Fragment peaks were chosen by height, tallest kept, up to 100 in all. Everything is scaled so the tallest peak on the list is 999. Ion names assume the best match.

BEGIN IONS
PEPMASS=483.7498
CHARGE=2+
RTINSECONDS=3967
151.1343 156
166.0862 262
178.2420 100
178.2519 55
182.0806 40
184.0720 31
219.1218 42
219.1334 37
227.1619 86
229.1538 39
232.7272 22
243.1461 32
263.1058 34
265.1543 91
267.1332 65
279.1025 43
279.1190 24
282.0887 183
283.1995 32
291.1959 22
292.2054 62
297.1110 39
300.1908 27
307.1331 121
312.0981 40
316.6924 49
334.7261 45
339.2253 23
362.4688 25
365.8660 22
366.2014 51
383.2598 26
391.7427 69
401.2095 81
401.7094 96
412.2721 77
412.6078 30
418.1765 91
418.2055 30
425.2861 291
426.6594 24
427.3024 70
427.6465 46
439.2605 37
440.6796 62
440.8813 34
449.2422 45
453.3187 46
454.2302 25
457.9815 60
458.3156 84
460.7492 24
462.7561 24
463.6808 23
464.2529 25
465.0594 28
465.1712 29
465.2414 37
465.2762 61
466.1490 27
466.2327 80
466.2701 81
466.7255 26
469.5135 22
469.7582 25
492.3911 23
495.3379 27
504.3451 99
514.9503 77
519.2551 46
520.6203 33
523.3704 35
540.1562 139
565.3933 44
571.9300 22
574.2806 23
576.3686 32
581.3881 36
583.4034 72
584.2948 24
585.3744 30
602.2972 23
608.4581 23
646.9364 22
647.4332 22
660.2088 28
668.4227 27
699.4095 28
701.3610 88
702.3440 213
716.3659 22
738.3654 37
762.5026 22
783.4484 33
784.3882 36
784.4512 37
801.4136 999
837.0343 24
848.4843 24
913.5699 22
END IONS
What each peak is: 166.0862 = y1, 265.1543 = y2, 464.2529 = y4, 574.2806 = b5, 702.3440 = b6, 801.4136 = b7, 784.3882 = b7-NH3
Best match: LPYEAQVF
Posterior probability: 85%
Other contenders: another sequence or form [15%]
Calculated monoisotopic mass: 965.4858 Da
Precursor error: -0.8 ppm
Backbone bonds with an ion: 4 of 7
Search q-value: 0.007
Protein match: Syntaxin-binding protein 2 (STXBP2, Q15833)
Location: 138-145
Taxon: Homo sapiens
Observed mass: 965.485 Da

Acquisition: Derived from Homo sapiens. Recorded for this sample: material: CD34-enriched hematopoietic progenitor cells from mobilized blood; clinical group: benign (no hematological malignancy); extract: HLA class I peptides (W6/32 immunoaffinity); method: nano-LC-MS/MS, Orbitrap Fusion Lumos, CID, positive. Undigested sample; no protease applied. Fragmented by CID.